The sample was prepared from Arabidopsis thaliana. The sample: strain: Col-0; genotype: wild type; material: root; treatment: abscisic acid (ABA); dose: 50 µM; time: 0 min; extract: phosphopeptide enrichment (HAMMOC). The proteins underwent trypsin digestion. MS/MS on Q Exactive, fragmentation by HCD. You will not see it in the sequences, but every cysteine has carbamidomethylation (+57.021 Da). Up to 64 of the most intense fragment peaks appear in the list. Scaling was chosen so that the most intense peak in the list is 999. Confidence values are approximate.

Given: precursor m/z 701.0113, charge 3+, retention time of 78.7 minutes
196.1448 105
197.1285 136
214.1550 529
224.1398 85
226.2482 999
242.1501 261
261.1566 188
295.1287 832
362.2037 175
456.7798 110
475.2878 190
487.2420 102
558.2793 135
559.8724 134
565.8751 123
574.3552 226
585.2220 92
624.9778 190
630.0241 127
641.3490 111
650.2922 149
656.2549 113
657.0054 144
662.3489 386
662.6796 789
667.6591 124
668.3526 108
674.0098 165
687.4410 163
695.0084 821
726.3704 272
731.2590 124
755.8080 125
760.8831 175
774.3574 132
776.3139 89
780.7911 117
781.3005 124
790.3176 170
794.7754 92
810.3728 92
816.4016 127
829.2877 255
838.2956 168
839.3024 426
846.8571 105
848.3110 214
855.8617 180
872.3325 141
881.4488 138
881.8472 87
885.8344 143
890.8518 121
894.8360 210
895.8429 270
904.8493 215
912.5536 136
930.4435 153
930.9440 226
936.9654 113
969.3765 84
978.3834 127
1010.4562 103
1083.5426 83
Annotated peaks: 261.1566 y2 +NK; 362.2037 y3 +T; 475.2878 y4 +L; 574.3552 y5 +V; 687.4410 y6 +L; 912.5536 y8 +PQ; 456.7798 y8 2+; 726.3704 y12 2+; 930.4435 y15 2+ +LQS[Phospho]; 242.1501 b2 +QI; 650.2922 b5 +LQS[Phospho]; 760.8831 y13-H3PO4 2+; 881.4488 y15-H3PO4 2+; 224.1398 b2-H2O; 214.1550 a2; 668.3526 parent-H3PO4 3+; 695.0084 parent-H2O 3+; 930.9440 y15 2+ isotope
Rank 1: QILQS[Phospho]PKM[Oxidation]S[Phospho]PQLVLTNK - 99%
Modified residues: phosphorylation on S5, oxidation on M8 and phosphorylation on S9
Chemical formula: C85H151N23O32P2S
Calculated mass: 2100.0091 Da
Error: +1.4 ppm
Residues whose order the peaks leave open: Q1-I2, L3-S5, P6-S9, P10-Q11, N16-K17